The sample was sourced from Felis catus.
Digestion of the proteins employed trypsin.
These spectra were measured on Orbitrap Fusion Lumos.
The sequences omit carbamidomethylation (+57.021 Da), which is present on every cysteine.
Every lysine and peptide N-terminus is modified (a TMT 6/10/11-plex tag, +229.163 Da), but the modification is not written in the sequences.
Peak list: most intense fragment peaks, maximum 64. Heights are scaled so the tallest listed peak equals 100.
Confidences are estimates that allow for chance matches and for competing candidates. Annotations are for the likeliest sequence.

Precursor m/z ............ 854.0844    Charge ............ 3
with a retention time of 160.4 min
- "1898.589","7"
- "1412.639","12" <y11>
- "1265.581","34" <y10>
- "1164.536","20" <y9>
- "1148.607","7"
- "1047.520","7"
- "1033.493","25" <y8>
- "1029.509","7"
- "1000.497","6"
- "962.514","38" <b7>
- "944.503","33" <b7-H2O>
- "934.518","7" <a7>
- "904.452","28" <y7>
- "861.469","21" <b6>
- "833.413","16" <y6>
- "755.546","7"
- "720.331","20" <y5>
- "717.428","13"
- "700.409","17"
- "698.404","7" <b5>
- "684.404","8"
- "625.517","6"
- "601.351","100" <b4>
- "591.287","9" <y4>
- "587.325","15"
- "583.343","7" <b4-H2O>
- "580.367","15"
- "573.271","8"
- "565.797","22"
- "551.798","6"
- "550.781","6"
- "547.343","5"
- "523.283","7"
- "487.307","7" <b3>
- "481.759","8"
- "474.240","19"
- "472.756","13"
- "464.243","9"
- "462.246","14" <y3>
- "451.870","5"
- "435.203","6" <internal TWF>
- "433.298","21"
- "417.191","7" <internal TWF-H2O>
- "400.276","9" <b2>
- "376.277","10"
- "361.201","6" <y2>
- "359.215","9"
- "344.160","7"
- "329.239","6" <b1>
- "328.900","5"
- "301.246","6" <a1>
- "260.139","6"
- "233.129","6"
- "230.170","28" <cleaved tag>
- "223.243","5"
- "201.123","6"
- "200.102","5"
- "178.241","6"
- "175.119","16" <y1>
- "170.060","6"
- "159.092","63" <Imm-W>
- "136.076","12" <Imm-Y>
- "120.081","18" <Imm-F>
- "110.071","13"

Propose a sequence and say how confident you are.
VASNPYTWFTMEALEETWR, almost certain, 99%

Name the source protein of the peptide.
Spectrin alpha, non-erythrocytic 1 (SPTAN1, A0ABI8AFI9), residues 2167 to 2185.